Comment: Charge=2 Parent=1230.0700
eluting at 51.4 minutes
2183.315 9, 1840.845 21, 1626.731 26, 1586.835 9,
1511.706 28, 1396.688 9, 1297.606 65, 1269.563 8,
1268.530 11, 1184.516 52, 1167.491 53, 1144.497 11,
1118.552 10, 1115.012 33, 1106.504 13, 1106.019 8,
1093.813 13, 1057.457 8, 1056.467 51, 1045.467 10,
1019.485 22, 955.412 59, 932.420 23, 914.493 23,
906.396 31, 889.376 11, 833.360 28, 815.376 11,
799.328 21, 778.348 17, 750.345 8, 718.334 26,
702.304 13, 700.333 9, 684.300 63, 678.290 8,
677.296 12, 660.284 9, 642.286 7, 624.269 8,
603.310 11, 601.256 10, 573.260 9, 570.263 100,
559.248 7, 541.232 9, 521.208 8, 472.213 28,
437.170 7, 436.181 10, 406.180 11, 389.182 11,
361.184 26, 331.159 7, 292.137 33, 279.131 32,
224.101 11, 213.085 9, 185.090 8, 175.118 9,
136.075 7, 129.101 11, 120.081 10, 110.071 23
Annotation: 279.131 y2 +PY, 570.263 y5 +PGH, 684.300 y6 +N, 799.328 y7 +D, 955.412 y9 +GV, 1056.467 y10 +T, 1184.516 y11 +Q, 1297.606 y12 +I, 1396.688 y13 +V, 1511.706 y14 +D, 1626.731 y15 +D, 1840.845 y17 +TL, 1115.012 y21++, 472.213 b5, 1167.491 y11-NH3, 1106.019 y21-H2O++, 1106.504 y21-NH3++, 213.085 b2-H2O, 601.256 b6-H2O, 702.304 b7-H2O, 815.376 b8-H2O, 1144.497 b11-H2O, 185.090 int. PS, 292.137 int. PGH, 406.180 int. NPGH, 603.310 int. PSGFTL, 110.071 imm H, 120.081 imm F, 136.075 imm Y
ID: [Acetyl]-STPSGFTLDDVIQTGVDNPGHPY (prob. 99%)
Modified residues: acetylation on the N-terminus
Formula: C108H159N27O39
Theoretical neutral mass: 2458.1288 Da
Error: -1.4 ppm
Matched intensity: 65%
Cleavages seen: 14 of 22
Protein: Creatine kinase B-type (CKB, P12277)
Organism: Homo sapiens
Order taken from the database: S1-T2, P3-G5, T7-L8, G15-V16, P19-H21, P22-Y23

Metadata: In terms of species, the sample is from Homo sapiens. Frag. method: HCD.